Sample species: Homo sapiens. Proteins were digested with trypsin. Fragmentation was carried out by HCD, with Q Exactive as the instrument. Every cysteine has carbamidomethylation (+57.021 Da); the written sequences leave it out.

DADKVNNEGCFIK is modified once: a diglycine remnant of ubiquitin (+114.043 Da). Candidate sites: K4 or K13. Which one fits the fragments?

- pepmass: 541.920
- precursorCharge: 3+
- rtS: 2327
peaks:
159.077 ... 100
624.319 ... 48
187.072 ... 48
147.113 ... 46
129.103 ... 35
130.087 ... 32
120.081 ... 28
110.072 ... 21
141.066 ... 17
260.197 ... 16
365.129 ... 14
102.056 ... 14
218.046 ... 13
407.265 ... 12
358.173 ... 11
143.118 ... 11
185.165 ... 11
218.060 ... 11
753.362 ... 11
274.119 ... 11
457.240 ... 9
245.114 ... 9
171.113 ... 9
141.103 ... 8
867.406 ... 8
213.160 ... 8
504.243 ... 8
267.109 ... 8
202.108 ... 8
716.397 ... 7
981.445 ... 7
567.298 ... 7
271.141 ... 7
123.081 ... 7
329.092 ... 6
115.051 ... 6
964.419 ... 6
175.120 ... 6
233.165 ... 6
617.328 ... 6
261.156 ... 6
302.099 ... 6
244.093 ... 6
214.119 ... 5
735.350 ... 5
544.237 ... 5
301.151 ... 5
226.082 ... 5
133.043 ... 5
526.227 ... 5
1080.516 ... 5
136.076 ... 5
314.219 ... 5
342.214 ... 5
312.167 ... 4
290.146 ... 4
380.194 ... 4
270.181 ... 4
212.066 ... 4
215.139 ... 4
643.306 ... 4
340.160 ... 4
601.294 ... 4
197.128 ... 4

For y1 at 147.113, y2 at 260.197 and y5 at 624.319, K4 gives a match and placement on K13 gives none. The site of modification is K4; the peptide is DADK(gg)VNNEGCFIK.

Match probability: 0.99
Labelled peaks: {"imm E": 102.056, "imm F": 120.081, "y1-H2O": 129.103, "y1-NH3": 130.087, "imm C(cam)": 133.043, "y1": 147.113, "a2": 159.077, "b2": 187.072, "internal-VN": 214.119, "internal-GC": 218.060, "internal-NE-H2O": 226.082, "internal-NE": 244.093, "y2": 260.197, "b3": 302.099, "internal-K(gg)V-CO": 314.219, "internal-K(gg)V": 342.214, "internal-DK(gg)": 358.173, "internal-GCF": 365.129, "y3": 407.265, "internal-DK(gg)V": 457.240, "b4-H2O": 526.227, "b4": 544.237, "y4": 567.298, "y5": 624.319, "b5": 643.306, "y6-H2O": 735.350, "y6": 753.362, "y7": 867.406, "y8-NH3": 964.419, "y8": 981.445, "y9": 1080.516}